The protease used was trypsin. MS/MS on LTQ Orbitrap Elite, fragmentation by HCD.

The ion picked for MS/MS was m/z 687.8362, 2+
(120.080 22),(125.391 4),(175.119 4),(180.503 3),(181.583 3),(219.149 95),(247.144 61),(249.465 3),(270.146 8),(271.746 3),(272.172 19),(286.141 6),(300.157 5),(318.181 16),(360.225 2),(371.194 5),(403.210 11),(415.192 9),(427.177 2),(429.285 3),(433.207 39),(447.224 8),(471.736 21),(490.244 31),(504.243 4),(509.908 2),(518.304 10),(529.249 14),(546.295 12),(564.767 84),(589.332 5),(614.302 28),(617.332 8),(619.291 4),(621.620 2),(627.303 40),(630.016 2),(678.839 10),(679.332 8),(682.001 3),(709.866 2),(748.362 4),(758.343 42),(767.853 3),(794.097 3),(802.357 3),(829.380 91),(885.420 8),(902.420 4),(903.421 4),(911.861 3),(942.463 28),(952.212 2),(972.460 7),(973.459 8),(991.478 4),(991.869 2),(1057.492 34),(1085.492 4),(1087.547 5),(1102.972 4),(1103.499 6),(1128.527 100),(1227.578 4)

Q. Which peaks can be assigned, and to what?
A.
  175.12 y1
  272.17 y2
  403.21 y3
  490.24 y4
  627.30 y5
  758.34 y6
  829.38 y7
  415.19 y7^2+
  942.46 y8
  471.74 y8^2+
  1057.49 y9
  529.25 y9^2+
  1128.53 y10
  564.77 y10^2+
  614.30 y11^2+
  247.14 b2
  318.18 b3
  433.21 b4
  546.30 b5
  617.33 b6
  748.36 b7
  885.42 b8
  972.46 b9
  1103.50 b10
  1085.49 b10-H2O
  219.15 a2
  589.33 a6
  286.14 int(VAD)
  300.16 int(ADI)
  371.19 int(ADIA)
  427.18 int(AMHS)
  120.08 immonium F
  973.46 b9 isotope

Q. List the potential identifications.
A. FVADIAMHSMPR [high]

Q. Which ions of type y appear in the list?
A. y1, y2, y3, y4, y5, y6, y7, y8, y9, y10 and y11.

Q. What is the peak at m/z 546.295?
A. The ion at m/z 546.295 is b5, corresponding to the first 5 residues (FVADI), charge 1+.